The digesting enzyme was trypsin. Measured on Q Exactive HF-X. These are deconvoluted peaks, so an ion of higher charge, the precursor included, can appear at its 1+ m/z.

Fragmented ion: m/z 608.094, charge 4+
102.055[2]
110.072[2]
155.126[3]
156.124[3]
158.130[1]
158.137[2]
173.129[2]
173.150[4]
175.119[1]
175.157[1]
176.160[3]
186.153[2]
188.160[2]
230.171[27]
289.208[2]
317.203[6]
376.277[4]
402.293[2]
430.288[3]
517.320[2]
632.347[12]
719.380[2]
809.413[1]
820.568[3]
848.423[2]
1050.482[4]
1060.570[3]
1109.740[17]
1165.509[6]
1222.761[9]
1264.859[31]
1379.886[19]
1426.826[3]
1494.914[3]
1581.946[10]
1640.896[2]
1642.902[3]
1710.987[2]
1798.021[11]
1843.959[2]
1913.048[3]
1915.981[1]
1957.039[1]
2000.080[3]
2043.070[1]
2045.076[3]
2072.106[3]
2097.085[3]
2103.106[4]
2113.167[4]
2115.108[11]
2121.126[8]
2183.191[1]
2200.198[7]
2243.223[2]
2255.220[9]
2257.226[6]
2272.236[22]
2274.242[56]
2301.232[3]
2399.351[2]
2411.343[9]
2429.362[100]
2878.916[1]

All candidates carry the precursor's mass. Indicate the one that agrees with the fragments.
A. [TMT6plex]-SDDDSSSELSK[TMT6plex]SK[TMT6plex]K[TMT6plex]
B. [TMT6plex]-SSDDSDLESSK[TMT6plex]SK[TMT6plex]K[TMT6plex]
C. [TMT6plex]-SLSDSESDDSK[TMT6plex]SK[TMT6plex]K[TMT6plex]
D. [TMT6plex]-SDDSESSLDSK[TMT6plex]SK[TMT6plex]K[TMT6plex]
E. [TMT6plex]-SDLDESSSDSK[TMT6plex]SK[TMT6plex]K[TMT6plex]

C fits best.

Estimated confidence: 0.99
Annotated peaks:
102.055	E immonium
230.171	intact tag
289.208	a1
317.203	b1
376.277	y1
402.293	a2
430.288	b2
517.320	b3
632.347	b4
719.380	b5
820.568	y3
848.423	b6
1050.482	b8
1165.509	b9
1264.859	y5
1379.886	y6
1494.914	y7
1581.946	y8
1710.987	y9
1798.021	y10
1913.048	y11
2000.080	y12
2113.167	y13
2429.362	p